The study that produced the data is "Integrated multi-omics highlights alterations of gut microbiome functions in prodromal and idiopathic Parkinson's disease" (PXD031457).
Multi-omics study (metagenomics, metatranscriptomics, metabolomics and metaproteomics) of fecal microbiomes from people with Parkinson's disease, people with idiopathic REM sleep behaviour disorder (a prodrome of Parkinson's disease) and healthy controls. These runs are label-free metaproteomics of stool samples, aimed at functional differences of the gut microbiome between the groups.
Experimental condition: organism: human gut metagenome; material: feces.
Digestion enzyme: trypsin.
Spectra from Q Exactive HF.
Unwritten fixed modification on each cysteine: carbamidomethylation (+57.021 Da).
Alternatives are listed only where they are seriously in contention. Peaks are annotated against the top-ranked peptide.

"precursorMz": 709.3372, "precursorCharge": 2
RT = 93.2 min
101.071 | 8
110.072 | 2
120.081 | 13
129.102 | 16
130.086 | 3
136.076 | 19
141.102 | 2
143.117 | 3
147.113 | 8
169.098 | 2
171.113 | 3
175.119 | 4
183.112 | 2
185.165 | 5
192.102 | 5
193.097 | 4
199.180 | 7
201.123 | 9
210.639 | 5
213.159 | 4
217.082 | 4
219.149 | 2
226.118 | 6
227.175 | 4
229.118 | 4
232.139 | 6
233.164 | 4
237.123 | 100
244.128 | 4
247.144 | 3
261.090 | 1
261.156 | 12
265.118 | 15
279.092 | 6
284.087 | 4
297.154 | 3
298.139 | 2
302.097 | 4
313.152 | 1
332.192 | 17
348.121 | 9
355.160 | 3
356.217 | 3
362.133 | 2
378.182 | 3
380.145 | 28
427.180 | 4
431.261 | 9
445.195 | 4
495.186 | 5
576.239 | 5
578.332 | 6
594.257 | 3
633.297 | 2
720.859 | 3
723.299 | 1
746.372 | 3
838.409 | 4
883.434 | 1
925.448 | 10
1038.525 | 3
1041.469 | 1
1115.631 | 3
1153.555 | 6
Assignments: {"147.113": "y1", "261.156": "y2", "332.192": "y3", "431.261": "y4", "578.332": "y5", "838.409": "y7", "925.448": "y8", "1038.525": "y9", "1153.555": "y10", "265.118": "b2", "380.145": "b3", "129.102": "y1-18", "130.086": "y1-17", "244.128": "y2-17", "362.133": "b3-18", "237.123": "a2", "143.117": "internal VA-28", "171.113": "internal VA", "183.112": "internal LS-18", "201.123": "internal LS", "217.082": "internal SE", "219.149": "internal FV-28", "229.118": "internal DL", "247.144": "internal FV", "261.090": "internal EM", "279.092": "internal YD", "348.121": "internal SEM", "378.182": "internal MFV", "445.195": "internal DLSE", "495.186": "internal SEMF", "120.081": "imm. F", "136.076": "imm. Y"}
Top hit: TYDLSEMFVANK
Conf.: near certain
Next best: -
Molecular formula: C63H96N14O21S; Monoisotopic mass: 1416.6595 Da; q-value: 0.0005; Stretches of unproven order: T1-Y2, E6-M7